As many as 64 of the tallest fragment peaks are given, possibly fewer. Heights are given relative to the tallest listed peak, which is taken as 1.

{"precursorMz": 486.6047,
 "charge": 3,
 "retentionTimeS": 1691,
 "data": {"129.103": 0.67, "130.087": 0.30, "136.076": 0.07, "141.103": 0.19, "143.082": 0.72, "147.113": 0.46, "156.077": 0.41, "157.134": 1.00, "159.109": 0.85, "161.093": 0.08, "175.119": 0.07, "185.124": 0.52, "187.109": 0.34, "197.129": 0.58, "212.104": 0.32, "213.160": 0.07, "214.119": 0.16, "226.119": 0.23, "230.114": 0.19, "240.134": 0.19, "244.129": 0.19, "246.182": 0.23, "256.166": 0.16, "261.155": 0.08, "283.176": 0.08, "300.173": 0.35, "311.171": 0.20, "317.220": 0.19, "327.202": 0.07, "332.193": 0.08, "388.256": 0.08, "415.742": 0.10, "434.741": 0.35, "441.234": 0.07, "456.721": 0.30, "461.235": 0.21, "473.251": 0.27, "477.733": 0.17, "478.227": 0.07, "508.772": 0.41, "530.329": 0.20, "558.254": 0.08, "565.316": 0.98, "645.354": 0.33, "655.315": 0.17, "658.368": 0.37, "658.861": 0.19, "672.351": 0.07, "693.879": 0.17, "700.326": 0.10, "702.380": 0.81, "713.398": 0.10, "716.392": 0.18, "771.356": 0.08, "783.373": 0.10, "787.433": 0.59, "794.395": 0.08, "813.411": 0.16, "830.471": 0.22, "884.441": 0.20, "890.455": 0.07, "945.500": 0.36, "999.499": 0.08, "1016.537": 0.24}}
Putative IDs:
1. AASVLADKGDAAAAVK (confidence 0.99)
Modifications: none | Chemical formula: C62H108N18O22 | Monoisotopic mass: 1456.7886 Da | Error: +2.5 ppm | Explained intensity: 51% | Bond coverage: 15 of 15 | From protein: Ancillary SecYEG translocon subunit (BruAb1_0400, Q57EY7) | Protein positions: 100-115
Labelled peaks:
mz,ion
129.103,y1-H2O
130.087,y1-NH3
143.082,b2
147.113,y1
187.109,internal-SV
212.104,b3-H2O
213.160,internal-VL
214.119,internal-AAA
230.114,b3
244.129,internal-DK
246.182,y2
311.171,b4-H2O
317.220,y3
388.256,y4
415.742,y9++
473.251,y10++
508.772,y11++
530.329,y6
565.316,y12++
645.354,y7
658.368,y14++
693.879,y15++
702.380,y8
830.471,y9
945.500,y10
999.499,b11
1016.537,y11

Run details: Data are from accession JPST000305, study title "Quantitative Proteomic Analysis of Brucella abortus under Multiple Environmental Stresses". Sampled organism(s): Brucella abortus. Sample details: strain: 104-M; material: cells. The digesting enzyme was trypsin. Instrument | Q Exactive.